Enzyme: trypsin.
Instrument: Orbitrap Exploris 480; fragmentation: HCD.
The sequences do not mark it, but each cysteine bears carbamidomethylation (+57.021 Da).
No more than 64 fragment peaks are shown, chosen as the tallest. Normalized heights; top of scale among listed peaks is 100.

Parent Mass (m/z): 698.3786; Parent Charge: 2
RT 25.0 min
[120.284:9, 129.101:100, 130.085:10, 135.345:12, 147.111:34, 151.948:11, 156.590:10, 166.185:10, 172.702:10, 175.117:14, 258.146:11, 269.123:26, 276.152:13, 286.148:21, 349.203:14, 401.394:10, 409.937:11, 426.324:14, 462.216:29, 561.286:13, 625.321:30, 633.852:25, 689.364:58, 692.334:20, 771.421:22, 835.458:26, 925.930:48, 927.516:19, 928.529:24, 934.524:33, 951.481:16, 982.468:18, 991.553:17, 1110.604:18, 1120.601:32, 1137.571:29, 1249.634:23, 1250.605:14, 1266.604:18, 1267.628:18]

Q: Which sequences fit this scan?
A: ERPLEPLVGEEK
P(correct): 99%
Runners-up: none

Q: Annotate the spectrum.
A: 129.101 is y1-H2O, 689.364 is prec-H2O²⁺, 147.111 is y1, 934.524 is b8, 1120.601 is b10, 625.321 is b5, 462.216 is y4, 269.123 is b2-NH3, 835.458 is b7, 633.852 is y11²⁺, 1249.634 is b11, 771.421 is y7, 286.148 is b2, 1110.604 is y10, 991.553 is b9, 276.152 is y2, 561.286 is y5, 258.146 is y2-H2O, 130.085 is y1-NH3

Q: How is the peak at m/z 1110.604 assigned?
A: m/z 1110.604 is due to y10, that is, the last 10 residues (PLEPLVGEEK), charge 1+.

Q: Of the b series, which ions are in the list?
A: b2, b5, b7, b8, b9, b10 and b11.

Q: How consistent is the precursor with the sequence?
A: The m/z should be 698.3775 in theory, so the error is +1.5 ppm.

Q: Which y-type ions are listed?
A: y1, y2, y4, y5, y7, y10 and y11.